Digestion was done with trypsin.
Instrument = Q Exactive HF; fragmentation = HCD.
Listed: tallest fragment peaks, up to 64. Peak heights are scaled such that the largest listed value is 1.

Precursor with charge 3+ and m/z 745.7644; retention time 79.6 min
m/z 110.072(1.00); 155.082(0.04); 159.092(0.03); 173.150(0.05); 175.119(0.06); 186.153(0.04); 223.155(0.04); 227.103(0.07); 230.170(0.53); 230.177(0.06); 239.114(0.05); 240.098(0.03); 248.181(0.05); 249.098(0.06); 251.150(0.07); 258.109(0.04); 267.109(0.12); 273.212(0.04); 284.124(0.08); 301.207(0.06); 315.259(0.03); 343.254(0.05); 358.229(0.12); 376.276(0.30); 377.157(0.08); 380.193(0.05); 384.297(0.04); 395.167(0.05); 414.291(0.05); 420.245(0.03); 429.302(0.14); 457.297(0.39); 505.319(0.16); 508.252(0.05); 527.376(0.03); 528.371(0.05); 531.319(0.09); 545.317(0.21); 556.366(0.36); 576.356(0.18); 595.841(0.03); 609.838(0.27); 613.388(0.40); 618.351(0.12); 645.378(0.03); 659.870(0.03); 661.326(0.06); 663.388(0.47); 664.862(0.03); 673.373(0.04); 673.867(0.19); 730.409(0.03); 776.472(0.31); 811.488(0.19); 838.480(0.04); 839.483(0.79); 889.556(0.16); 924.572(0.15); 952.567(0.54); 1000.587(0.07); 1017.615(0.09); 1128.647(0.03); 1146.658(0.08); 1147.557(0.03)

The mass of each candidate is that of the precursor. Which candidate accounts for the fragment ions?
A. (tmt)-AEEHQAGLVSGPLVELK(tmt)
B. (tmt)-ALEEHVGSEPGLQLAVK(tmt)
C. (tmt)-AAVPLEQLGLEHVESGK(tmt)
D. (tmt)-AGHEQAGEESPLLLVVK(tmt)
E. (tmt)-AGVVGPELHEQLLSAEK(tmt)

Option E.

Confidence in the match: 99%
Peak annotations: 110.072 -> immonium H | 839.483 -> b7 | 952.567 -> b8 | 230.170 -> whole tag | 663.388 -> y4 | 613.388 -> b5 | 457.297 -> b3 | 556.366 -> b4 | 776.472 -> y5 | 376.276 -> y1 | 609.838 -> b10++ | 545.317 -> b9++ | 673.867 -> b11++ | 811.488 -> a7 | 576.356 -> y3 | 505.319 -> y2 | 889.556 -> y6 | 924.572 -> a8 | 429.302 -> a3 | 358.229 -> b2 | 267.109 -> HE internal | 1017.615 -> y7 | 377.157 -> HEQ-H2O internal | 284.124 -> GPE internal | 1146.658 -> y8 | 251.150 -> LH internal | 227.103 -> PE internal | 1000.587 -> y7-NH3 | 301.207 -> b1 | 249.098 -> HE-H2O internal | 395.167 -> HEQ internal | 380.193 -> ELH internal | 239.114 -> HE-CO internal | 528.371 -> a4 | 508.252 -> LHEQ internal | 223.155 -> LH-CO internal | 258.109 -> EQ internal | 155.082 -> GP internal | 273.212 -> a1 | 1128.647 -> y8-H2O | 645.378 -> y4-H2O | 664.862 -> b11-H2O++ | 240.098 -> EQ-H2O internal | 730.409 -> b12++